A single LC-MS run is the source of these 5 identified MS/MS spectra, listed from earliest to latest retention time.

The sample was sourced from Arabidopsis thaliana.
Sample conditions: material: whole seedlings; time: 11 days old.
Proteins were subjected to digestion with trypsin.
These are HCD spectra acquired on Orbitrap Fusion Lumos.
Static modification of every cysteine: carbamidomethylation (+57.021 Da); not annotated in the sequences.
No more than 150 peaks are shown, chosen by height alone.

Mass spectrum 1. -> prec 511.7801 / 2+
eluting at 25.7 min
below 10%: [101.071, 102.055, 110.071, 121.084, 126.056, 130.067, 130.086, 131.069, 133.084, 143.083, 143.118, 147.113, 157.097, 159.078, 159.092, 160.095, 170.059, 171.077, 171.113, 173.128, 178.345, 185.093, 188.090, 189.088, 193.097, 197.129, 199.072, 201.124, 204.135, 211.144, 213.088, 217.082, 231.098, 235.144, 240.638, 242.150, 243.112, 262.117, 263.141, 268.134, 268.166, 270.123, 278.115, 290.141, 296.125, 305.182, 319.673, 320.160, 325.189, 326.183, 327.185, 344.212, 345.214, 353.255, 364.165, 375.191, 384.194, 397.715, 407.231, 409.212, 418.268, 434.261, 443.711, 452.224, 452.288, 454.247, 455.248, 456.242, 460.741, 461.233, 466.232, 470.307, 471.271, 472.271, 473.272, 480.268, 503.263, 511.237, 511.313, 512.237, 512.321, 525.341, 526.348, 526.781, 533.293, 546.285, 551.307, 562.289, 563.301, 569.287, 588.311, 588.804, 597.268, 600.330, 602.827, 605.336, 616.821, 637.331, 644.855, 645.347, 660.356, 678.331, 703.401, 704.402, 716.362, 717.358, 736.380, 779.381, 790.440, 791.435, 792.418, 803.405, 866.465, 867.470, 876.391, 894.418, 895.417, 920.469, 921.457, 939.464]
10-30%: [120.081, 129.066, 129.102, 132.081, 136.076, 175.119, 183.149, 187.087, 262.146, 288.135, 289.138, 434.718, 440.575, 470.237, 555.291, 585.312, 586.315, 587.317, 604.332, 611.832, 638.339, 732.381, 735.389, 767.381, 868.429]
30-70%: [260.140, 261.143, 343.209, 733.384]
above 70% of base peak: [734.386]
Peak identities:
586.315  y6-H2O
136.076  imm. Y
129.102  a2
604.332  y6
866.465  y8
703.401  y7
147.113  y1
157.097  b2
418.268  y4
605.336  y6 isotope
867.470  y8 isotope
320.160  b3
704.402  y7 isotope
305.182  y3
130.086  y1-NH3
503.263  p-NH3++
533.293  y5
Peptide matches:
  GVYVADIGTK - 90%
Formula: C46H75N11O15
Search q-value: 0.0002
Observed mass: 1021.546 Da
Probable co-eluting peptide: ESPLGLATESAHPAR (3+, m/z 512.60): y1 175.119, b2 217.082, y3 343.209, y4 480.268, y5 551.307, y6 638.339, y7 767.381, y8 868.429, y9 939.464

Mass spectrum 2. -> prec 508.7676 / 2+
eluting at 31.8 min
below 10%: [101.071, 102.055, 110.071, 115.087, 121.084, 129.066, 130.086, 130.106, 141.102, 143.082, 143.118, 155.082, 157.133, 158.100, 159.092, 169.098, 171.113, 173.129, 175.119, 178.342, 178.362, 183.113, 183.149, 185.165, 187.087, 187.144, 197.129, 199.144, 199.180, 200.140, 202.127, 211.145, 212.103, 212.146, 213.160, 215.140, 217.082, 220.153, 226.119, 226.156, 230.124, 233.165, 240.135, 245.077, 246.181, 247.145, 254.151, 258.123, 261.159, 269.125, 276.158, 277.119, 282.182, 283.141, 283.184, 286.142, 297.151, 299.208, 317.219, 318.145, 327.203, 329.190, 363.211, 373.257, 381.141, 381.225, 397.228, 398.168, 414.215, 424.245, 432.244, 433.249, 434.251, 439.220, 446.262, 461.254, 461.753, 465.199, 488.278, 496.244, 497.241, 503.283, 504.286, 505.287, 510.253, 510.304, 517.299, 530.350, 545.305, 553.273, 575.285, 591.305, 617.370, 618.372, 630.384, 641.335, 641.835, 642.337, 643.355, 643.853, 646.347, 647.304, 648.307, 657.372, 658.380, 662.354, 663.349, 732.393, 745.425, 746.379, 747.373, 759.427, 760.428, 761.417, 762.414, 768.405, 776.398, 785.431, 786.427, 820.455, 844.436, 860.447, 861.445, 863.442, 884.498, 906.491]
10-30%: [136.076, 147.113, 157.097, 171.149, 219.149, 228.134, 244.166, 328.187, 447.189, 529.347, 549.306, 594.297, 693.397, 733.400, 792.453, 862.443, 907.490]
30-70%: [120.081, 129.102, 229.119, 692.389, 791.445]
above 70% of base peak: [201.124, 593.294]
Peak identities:
129.102  a2
157.097  b2
147.113  y1
130.106  a2 isotope
102.055  imm. E
496.244  b5-H2O
130.086  y1-NH3
503.283  y5
317.219  y3
158.100  b2 isotope
432.244  y4
246.181  y2
286.142  b3
299.208  y3-H2O
Peptide matches:
  GVEDLADAVK - 90%
Formula: C43H73N11O17
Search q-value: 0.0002
Observed mass: 1015.521 Da

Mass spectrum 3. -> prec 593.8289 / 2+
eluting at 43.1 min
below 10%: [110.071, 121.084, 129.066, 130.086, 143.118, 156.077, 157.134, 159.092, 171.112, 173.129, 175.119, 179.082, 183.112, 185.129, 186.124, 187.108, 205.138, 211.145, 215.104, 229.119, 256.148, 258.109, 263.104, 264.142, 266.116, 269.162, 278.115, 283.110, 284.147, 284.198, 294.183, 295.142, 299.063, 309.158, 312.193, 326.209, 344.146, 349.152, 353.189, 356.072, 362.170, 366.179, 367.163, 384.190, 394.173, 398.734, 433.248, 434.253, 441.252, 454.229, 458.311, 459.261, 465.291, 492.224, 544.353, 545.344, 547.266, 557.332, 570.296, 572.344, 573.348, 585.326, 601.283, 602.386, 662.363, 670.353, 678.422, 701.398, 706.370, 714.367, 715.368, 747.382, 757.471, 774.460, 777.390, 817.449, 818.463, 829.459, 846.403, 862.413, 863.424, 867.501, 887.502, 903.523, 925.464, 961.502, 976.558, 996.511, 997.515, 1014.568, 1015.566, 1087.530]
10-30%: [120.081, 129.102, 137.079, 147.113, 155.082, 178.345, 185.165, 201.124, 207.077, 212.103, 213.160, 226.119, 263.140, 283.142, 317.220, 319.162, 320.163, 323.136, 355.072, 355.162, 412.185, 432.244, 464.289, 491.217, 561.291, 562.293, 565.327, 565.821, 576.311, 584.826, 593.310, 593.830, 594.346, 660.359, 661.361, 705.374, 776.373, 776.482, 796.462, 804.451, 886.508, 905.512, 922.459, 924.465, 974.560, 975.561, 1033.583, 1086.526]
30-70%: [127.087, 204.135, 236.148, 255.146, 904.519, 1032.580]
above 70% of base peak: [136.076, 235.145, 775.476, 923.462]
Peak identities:
775.476  y7
1032.580  y10
255.146  a4
127.087  a2
204.135  y2
904.519  y8
155.082  b2
283.142  b4
212.103  b3
120.081  imm. F
776.482  y7 isotope
129.102  y1-H2O
412.185  b5
1033.583  y10 isotope
584.826  p-H2O++
886.508  y8-H2O
593.830  p++
464.289  y4
147.113  y1
355.162  internal-PGAE
226.119  internal-PGA
317.220  y3
384.190  a5
394.173  b5-H2O
459.261  internal-PLTF
294.183  internal-PLT-H2O
572.344  internal-PLTFL
284.147  b4 isotope
186.124  y2-H2O
312.193  internal-PLT
130.086  y1-NH3
258.109  internal-GAE
205.138  y2 isotope
1014.568  y10-H2O
187.108  y2-NH3
1015.566  y10-H2O isotope
465.291  y4 isotope
256.148  a4 isotope
121.084  imm. F isotope
757.471  y7-H2O
678.422  y6
573.348  internal-PLTFL isotope
Peptide matches:
  GPGAEPLTFLGK - 99%
Formula: C55H87N13O16
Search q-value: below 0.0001
Observed mass: 1185.643 Da
Probable co-eluting peptide: IVAVSDITGAIK (2+, m/z 593.86): b2 213.160, b3 284.198, b6 585.326, y6 602.386, y8 804.451, y9 903.523, y10 974.560

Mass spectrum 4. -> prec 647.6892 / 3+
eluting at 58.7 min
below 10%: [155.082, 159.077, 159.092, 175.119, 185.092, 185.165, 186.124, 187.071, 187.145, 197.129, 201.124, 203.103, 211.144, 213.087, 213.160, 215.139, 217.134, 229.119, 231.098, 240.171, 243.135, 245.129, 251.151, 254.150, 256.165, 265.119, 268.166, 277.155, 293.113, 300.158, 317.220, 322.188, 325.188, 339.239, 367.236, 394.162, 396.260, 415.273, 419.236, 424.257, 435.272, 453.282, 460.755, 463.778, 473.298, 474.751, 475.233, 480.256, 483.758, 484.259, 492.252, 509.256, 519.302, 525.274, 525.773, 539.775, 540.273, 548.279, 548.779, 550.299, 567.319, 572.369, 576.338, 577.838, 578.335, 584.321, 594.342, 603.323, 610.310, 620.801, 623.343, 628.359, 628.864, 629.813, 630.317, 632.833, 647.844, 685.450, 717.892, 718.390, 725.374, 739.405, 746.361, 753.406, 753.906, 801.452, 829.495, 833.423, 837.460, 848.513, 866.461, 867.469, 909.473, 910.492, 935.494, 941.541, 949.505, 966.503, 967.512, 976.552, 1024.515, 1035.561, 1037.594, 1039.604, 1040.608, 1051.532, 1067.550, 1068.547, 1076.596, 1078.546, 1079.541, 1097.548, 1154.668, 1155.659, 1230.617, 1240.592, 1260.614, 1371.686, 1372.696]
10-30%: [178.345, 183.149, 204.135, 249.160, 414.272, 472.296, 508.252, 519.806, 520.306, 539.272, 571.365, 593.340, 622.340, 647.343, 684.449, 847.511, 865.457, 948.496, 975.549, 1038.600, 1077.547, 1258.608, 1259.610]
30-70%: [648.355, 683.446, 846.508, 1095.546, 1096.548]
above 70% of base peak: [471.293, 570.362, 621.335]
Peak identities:
865.457  y6
539.272  y8-NH3++
948.496  y7-H2O
1077.547  y8-NH3
975.549  b9
866.461  y6 isotope
539.775  y8-NH3++ isotope
949.505  y7-H2O isotope
966.503  y7
322.188  b3
201.124  y2-NH3
1078.546  y8-NH3 isotope
474.751  y7-H2O++
483.758  y7++
435.272  b4
967.512  y7 isotope
976.552  b9 isotope
1076.596  b10
484.259  y7++ isotope
159.092  imm. W
935.494  y15++
867.469  y6 2nd isotope
1079.541  y8-NH3 2nd isotope
540.273  y8-NH3++ 2nd isotope
Peptide matches:
  AIHIVAQNQTKWWFAK - 85%
Formula: C93H137N25O21
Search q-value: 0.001
Observed mass: 1940.046 Da

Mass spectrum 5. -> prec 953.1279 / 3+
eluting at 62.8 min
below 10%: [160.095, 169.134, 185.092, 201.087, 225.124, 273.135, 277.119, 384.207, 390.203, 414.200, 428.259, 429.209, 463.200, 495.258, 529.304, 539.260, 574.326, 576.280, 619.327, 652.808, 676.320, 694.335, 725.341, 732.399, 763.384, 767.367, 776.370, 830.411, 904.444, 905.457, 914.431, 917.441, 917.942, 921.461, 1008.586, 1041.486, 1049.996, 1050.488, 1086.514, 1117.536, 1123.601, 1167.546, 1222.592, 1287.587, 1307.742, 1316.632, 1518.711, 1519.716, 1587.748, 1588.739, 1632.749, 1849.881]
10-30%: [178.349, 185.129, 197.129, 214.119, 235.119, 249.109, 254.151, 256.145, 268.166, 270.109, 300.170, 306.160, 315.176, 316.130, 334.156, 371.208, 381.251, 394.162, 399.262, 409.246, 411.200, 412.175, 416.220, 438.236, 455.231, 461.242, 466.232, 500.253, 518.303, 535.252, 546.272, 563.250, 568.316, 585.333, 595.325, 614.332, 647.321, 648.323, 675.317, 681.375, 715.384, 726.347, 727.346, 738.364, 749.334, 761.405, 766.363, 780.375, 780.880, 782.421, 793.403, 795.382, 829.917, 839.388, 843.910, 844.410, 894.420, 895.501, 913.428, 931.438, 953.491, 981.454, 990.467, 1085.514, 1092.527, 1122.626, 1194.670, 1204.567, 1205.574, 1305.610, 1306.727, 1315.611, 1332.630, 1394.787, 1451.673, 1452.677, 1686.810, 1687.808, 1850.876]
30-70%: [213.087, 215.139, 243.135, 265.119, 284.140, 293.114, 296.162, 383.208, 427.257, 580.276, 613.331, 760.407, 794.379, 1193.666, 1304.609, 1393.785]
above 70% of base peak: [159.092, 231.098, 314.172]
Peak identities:
314.172  b3
159.092  imm. W
231.098  y2-H2O
794.379  y6
383.208  internal-PWV
215.139  a2
427.257  b4
243.135  b2
296.162  b3-H2O
760.407  b6
613.331  b5
580.276  internal-PDGPVN
1204.567  y10
466.232  internal-PDGPV
371.208  internal-ALW
595.325  b5-H2O
675.317  internal-PWVYE
409.246  b4-H2O
913.428  y7-H2O
795.382  y6 isotope
394.162  y3-H2O
270.109  internal-PDG
399.262  a4
411.200  internal-SSVH
1205.574  y10 isotope
761.405  b6 isotope
249.109  y2
1315.611  y11-NH3
315.176  b3 isotope
546.272  internal-PWVY
931.438  y7
614.332  b5 isotope
412.175  y3
254.151  internal-GPV
1332.630  y11
676.320  internal-PWVYE isotope
1632.749  y13
384.207  internal-PWV isotope
914.431  y7-H2O isotope
1519.716  y12 isotope
776.370  y6-H2O
428.259  b4 isotope
1117.536  y9
160.095  imm. W isotope
225.124  b2-H2O
1518.711  y12
Peptide matches:
  EIALWFPDGPVNWQSSVHPWVYET - 99%
Formula: C137H185N31O37
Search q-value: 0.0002
Observed mass: 2856.362 Da
Probable co-eluting peptide: EAVNVSLANLLTYPFVR (2+, m/z 953.53): b2 201.087, b4 414.200, y5 681.375, y6 782.421, y7 895.501, y8 1008.586, y10 1193.666, y12 1393.785